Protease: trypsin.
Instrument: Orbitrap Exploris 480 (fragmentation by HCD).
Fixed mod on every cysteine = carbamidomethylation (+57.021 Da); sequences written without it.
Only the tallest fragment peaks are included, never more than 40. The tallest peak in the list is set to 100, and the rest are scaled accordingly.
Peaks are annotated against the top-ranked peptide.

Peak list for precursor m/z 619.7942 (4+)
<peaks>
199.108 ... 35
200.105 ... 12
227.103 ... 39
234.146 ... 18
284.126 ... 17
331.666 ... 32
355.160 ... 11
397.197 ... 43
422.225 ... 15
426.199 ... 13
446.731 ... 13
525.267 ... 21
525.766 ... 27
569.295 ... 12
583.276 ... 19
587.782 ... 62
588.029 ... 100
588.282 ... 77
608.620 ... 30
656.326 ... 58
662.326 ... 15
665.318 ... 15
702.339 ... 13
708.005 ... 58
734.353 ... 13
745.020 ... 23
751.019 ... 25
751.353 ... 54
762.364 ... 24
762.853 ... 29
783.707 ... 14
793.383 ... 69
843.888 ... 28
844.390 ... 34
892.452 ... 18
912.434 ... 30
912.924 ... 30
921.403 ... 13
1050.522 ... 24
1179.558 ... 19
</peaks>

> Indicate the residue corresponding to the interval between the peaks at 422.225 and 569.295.
Measured gap 147.070 versus residue mass 147.068: a match to phenylalanine (F).

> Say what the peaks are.
y22++++ iso1 (588.029) | y22++++ iso2 (588.282) | y7 (793.383) | y22++++ (587.782) | y6 (656.326) | y20+++ (708.005) | y21+++ iso1 (751.353) | y7++ (397.197) | internal-PE (227.103) | internal-PE-CO (199.108) | y15++ iso1 (844.390) | y16+++ (608.620) | y16++ (912.434) | y15++ (843.888) | y10++ (525.766) | y21+++ (751.019) | y10 (1050.522) | y14++ (762.364) | internal-PEGAAV (525.267) | y11 (1179.558) | y8 (892.452) | y2 (234.146) | internal-GPE (284.126) | y4 (422.225) | y18+++ (665.318) | y8++ (446.731) | internal-PEGAA (426.199) | y5 (569.295) | internal-GAA (200.105) | b4 (355.160)

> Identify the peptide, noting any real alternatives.
AGPEGAAVHYGTWESAVHSFSTSK
Confidence in the match: 0.99